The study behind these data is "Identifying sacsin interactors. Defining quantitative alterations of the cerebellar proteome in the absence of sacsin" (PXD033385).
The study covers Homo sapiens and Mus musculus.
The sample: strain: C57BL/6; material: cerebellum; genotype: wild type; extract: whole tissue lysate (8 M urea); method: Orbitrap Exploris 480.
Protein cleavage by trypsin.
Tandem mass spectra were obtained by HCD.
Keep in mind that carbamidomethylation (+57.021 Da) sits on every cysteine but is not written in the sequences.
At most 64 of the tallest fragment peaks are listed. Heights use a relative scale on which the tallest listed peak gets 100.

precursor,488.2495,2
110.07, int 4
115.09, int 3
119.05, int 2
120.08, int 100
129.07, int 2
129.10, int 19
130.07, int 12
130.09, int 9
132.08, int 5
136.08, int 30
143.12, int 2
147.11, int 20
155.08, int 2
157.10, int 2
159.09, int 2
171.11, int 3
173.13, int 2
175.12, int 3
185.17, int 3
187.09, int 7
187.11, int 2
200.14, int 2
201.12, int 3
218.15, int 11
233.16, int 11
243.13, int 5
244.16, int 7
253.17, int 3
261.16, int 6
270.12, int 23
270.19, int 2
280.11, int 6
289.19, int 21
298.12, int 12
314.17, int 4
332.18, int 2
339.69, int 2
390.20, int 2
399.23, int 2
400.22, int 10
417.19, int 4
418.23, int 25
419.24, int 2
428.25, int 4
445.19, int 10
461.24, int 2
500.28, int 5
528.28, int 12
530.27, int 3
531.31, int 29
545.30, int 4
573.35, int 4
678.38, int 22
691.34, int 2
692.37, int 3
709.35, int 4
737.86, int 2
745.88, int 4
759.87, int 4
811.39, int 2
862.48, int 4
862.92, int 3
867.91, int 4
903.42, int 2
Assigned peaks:
- 120.08: Imm-F
- 129.10: y1-H2O
- 130.09: y1-NH3
- 147.11: y1
- 159.09: Imm-W
- 200.14: y2-H2O
- 201.12: y2-NH3
- 218.15: y2
- 233.16: internal-FL-CO
- 243.13: internal-LE
- 261.16: internal-FL
- 270.12: a2
- 280.11: b2-H2O
- 289.19: y3
- 298.12: b2
- 314.17: internal-LEA
- 339.69: y6^2+
- 390.20: internal-FLE
- 400.22: y4-H2O
- 417.19: a3
- 418.23: y4
- 445.19: b3
- 531.31: y5
- 678.38: y6
Best candidate: (pyro)-EWFLEAAK, 75%
Measured neutral mass: 974.484 Da